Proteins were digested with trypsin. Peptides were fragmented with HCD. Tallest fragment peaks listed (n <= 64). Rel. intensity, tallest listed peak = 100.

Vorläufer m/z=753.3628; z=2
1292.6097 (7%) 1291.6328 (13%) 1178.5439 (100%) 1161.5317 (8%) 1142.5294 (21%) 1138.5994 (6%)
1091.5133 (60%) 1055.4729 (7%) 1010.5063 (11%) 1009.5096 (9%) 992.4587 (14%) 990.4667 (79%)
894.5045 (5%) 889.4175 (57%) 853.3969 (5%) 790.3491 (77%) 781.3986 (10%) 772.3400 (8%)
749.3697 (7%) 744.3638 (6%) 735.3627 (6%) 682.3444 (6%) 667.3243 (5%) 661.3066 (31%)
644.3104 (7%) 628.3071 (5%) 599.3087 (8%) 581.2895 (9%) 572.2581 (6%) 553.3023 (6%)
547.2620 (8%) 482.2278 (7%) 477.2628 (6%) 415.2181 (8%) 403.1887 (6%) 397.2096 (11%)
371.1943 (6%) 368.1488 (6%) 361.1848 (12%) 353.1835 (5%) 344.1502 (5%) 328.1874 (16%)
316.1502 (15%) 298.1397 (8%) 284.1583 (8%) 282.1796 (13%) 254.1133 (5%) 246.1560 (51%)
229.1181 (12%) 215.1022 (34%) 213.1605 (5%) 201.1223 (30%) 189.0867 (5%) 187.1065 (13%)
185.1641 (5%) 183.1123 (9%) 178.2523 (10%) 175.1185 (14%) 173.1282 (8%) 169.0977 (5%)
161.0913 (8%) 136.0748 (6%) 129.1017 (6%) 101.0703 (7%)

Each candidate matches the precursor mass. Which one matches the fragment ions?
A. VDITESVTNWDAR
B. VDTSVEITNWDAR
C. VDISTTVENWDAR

C (VDISTTVENWDAR). The matched b and y ions number 10 for A, 10 for B and 14 for C.

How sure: 99%
Labelled peaks: y1 175.12, y2 246.16, y3 361.18, y4 547.26, y5 661.31, y6 790.35, y7 889.42, y8 990.47, y9 1091.51, y10 1178.54, y11 1291.63, b2 215.10, b3 328.19, b4 415.22, y6-H2O 772.34, b4-H2O 397.21, b6-H2O 599.31, a2 187.11, parent-H2O²⁺ 744.36, internal-ST-CO 161.09, internal-IS-CO 173.13, internal-IS-H2O 183.11, internal-ST 189.09, internal-IS 201.12, internal-DI 229.12, internal-DIS-H2O 298.14, internal-DIS 316.15